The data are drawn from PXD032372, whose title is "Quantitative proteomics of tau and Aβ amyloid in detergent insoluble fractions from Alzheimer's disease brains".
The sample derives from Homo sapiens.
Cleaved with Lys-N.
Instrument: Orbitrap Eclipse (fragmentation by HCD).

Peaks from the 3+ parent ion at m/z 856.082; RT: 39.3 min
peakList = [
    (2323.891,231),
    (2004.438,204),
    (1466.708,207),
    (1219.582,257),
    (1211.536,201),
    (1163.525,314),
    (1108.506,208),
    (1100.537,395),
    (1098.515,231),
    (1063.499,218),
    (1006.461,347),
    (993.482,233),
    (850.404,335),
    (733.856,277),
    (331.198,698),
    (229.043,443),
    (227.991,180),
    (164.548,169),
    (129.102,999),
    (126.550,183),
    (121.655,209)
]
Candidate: KLEAIEDDSVKETDSSSASAATPSK 90%
Mods: none
Chemical formula: C105H176N28O46
Explained intensity: 64%
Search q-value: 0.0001
Ion assignments: 331.20 = y_3 | 993.48 = y_11 | 1108.51 = y_12 | 1466.71 = y_15 | 733.86 = y_15^2 | 1006.46 = y_20^2 | 1098.52 = y_22^2 | 1219.58 = y_24^2 | 1100.54 = b_10 | 129.10 = y_1-18 | 850.40 = parent-17^3